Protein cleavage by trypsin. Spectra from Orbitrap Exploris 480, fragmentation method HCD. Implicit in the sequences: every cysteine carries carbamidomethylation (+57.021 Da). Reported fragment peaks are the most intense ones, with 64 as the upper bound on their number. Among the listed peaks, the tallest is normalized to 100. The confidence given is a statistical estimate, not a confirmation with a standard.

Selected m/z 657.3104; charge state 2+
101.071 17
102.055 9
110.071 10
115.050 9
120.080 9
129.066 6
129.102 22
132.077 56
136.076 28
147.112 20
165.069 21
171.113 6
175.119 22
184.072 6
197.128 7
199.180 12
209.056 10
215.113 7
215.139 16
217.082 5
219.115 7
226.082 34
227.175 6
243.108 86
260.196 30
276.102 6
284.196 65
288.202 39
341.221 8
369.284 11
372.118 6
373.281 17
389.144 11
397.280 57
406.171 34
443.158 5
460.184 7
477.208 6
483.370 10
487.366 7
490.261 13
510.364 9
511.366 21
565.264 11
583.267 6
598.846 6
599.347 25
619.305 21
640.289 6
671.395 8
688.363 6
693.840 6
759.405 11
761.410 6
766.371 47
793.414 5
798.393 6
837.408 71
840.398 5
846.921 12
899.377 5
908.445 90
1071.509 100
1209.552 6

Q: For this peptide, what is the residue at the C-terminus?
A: Arginine [R].

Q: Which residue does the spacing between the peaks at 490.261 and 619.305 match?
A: The step is 129.044; glutamate (E) has residue mass 129.043 and matches it.

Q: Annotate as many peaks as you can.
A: 175.119 y1, 288.202 y2, 490.261 y4, 619.305 y5, 766.371 y6, 837.408 y7, 908.445 y8, 1071.509 y9, 243.108 b2, 406.171 b3, 477.208 b4, 226.082 b2-17, 389.144 b3-17, 460.184 b4-17, 215.113 a2, 217.082 int(ES), 101.071 imm Q, 102.055 imm E, 120.080 imm F, 136.076 imm Y

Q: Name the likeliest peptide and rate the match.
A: NQYAAFESDLR (high, 99%)

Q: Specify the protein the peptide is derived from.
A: Pyruvate carboxylase (RL4638, Q1MAB7, Rhizobium johnstonii), residues 819 to 829 (shared; other genes: 6).